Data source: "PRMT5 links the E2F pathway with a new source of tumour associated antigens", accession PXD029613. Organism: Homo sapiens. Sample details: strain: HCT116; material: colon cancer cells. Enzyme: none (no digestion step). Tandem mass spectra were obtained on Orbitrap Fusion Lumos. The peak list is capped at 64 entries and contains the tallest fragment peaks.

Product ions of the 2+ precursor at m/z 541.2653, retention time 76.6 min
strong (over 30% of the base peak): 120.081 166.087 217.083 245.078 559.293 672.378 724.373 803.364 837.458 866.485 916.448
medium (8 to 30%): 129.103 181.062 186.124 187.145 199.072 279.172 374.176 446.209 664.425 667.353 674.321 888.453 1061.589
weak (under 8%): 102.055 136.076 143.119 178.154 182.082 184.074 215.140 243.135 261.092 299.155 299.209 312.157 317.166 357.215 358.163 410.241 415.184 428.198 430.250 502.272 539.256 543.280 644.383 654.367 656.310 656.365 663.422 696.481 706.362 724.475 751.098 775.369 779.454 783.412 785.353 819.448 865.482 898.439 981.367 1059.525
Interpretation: DEIGKMELF (prob. 0.99)
Modified residues: none
Elemental formula: C48H76N10O16S
Monoisotopic mass: 1080.5161 Da
Error: -0.1 ppm
Explained intensity: 69%
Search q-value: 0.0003
Organism: Homo sapiens
Measured neutral mass: 1080.516 Da
Residues whose order the peaks leave open: D1-E2
Annotation: 102.055 = E immonium, 120.081 = F immonium, 166.087 = y1, 186.124 = int GK, 215.140 = int EI-CO, 217.083 = a2, 243.135 = int EI, 245.078 = b2, 261.092 = int ME, 279.172 = y2, 299.209 = int IGK, 317.166 = int GKM, 358.163 = b3, 374.176 = int MEL, 415.184 = b4, 430.250 = int IGKM, 446.209 = int GKME, 502.272 = int KMEL, 539.256 = y4, 543.280 = b5, 656.310 = b6-H2O, 667.353 = y5, 674.321 = b6, 706.362 = y6-H2O, 724.373 = y6, 775.369 = a7, 785.353 = b7-H2O, 803.364 = b7, 819.448 = y7-H2O, 837.458 = y7, 888.453 = a8, 898.439 = b8-H2O, 916.448 = b8